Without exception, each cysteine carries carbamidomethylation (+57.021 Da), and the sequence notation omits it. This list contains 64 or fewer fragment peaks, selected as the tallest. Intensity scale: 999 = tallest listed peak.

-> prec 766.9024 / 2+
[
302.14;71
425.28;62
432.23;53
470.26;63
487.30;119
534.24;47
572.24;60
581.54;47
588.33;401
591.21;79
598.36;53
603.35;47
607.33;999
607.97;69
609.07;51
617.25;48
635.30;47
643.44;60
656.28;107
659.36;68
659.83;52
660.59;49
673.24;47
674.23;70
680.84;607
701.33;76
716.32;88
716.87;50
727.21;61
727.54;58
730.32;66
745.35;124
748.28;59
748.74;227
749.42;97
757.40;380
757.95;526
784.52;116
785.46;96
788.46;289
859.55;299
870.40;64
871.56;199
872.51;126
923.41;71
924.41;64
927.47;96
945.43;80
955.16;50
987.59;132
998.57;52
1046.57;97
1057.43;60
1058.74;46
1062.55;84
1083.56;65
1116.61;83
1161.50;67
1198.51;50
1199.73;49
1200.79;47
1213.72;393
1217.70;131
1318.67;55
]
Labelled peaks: 487.30 is y4; 588.33 is y5; 701.33 is y6; 788.46 is y7; 859.55 is y8; 987.59 is y9; 1116.61 is y10; 1213.72 is y11; 607.33 is y11++; 680.84 is y12++; 674.23 is b6; 745.35 is b7; 945.43 is b9; 1046.57 is b10; 470.26 is y4-NH3; 302.14 is b3-H2O; 656.28 is b6-H2O; 927.47 is b9-H2O; 757.95 is precursor-H2O++
Candidate sequences:
1. ATFPEQASITQLAR 99%
Formula: C67H109N19O22; Calculated monoisotopic mass: 1531.7995 Da; Precursor mass error: -6.0 ppm; Bonds covered: 9 of 13; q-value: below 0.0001; Protein match: PCI domain-containing protein (AB1Y20_001067, A0AB34K766); Species: Prymnesium parvum

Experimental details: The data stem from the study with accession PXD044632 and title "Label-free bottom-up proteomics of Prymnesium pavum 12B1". Sample species: Prymnesium parvum. Experimental condition: strain: 12B1; material: lyophilized cell pellet; extract: tryptic peptides (urea/SDS lysate). Protein cleavage by trypsin. Run on Orbitrap Fusion, fragmented with CID. The fragment scans are low resolution (about ±0.5 m/z).